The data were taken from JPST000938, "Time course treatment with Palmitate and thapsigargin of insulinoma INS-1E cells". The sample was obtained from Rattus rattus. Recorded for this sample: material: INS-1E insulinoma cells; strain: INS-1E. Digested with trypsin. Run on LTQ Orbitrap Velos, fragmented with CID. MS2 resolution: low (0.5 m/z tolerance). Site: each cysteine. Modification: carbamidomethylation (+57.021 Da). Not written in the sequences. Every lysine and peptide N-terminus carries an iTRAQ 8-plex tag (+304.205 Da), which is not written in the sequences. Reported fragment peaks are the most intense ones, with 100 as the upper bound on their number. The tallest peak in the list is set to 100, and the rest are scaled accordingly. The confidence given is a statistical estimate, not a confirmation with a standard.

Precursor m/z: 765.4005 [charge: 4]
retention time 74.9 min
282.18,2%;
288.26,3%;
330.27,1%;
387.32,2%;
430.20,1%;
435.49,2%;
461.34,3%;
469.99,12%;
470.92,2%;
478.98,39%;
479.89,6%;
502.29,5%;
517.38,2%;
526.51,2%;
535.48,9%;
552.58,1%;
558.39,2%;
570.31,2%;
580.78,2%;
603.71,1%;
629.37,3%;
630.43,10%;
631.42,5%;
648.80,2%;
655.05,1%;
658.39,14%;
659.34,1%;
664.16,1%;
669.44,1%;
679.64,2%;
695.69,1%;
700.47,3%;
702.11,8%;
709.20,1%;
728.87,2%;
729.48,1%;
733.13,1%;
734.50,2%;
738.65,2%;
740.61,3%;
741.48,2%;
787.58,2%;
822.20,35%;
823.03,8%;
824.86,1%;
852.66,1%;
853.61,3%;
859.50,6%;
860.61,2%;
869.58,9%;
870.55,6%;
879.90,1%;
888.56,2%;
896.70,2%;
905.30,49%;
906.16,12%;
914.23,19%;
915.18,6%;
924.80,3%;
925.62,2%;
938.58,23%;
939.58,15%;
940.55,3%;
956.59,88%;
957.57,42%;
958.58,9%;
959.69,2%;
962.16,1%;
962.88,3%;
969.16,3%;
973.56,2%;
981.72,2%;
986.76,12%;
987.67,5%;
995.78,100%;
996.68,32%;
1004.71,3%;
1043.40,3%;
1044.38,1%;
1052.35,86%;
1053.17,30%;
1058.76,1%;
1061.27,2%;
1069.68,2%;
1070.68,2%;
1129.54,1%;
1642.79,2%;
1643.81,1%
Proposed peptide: YYLNDLDRVADPSYLPTQQDVLR
Certainty: high, 99%
PTMs: only the fixed ones
Formula: C130[13C]7H212N35[15N]O43
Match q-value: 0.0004
Order taken from the database: Y1-D5, D7-D11, P12-S13, T17-Q18, L22-R23
Fragment ions:
y2	288.26
y3	387.32
y4	502.29
y5	630.43
y7	859.50
y8	956.59
y8^2	478.98
y9^2	535.48
y17^3	658.39
b5	973.56
b11	1642.79
b11^2	822.20
b13^2	914.23
b14^2	995.78
b15^2	1052.35
y8-H2O	938.58
y8-H2O^2	469.99
b13-H2O^2	905.30
b14-H2O^2	986.76
y7+i	860.61
y8-H2O+i	939.58
y8+i	957.57
b11+i	1643.81